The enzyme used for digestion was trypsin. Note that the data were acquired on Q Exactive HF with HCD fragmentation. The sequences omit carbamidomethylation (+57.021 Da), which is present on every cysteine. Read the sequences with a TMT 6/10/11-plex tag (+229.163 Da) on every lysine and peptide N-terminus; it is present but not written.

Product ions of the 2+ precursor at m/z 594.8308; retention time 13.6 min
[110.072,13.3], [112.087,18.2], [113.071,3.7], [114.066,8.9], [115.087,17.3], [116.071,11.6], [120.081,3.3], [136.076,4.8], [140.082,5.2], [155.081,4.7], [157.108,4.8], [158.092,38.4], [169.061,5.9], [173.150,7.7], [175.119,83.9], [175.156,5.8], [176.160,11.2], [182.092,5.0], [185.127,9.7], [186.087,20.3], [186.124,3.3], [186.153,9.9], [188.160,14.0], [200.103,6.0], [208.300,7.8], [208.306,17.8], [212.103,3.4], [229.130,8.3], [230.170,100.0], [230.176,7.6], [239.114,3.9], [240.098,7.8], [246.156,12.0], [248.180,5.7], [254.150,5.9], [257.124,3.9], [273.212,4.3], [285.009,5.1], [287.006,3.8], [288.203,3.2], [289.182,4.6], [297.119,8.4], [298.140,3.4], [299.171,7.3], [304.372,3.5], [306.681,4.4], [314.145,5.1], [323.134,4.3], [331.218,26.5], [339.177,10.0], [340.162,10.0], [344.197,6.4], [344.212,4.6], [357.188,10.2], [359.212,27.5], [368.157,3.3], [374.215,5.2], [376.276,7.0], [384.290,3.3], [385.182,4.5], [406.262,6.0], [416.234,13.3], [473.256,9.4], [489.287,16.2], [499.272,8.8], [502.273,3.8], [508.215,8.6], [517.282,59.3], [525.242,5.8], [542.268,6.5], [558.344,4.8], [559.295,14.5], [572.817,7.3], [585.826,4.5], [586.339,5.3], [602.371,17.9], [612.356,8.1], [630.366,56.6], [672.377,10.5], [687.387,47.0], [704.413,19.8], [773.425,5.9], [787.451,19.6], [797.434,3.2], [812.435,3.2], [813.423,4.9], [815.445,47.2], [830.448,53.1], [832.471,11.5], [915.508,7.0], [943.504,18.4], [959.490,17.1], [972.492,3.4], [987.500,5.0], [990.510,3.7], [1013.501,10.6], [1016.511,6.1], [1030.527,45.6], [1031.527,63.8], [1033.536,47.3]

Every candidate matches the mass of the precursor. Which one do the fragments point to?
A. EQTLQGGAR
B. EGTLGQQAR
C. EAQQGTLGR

Choose B, EGTLGQQAR.

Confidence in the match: almost certain
Peak identities:
230.170	intact tag
175.119	y1
517.282	b3
630.366	b4
830.448	y8
815.445	b6
687.387	b5
158.092	y1-17
359.212	b1
331.218	a1
186.087	internal GQ
787.451	a6
943.504	b7
112.087	imm. R-17
602.371	a4
489.287	a3
559.295	y5
416.234	b2
246.156	y2
672.377	y6
357.188	y3-17
499.272	b3-18
229.130	y2-17
612.356	b4-18
299.171	internal LGQ
915.508	a7
542.268	y5-17
200.103	internal QA
773.425	y7
374.215	y3
314.145	internal GQQ
813.423	y8-17
157.108	y1-18
385.182	internal GQQA
585.826	parent-18^2
257.124	internal QQ
502.273	y4
797.434	b6-18
812.435	y8-18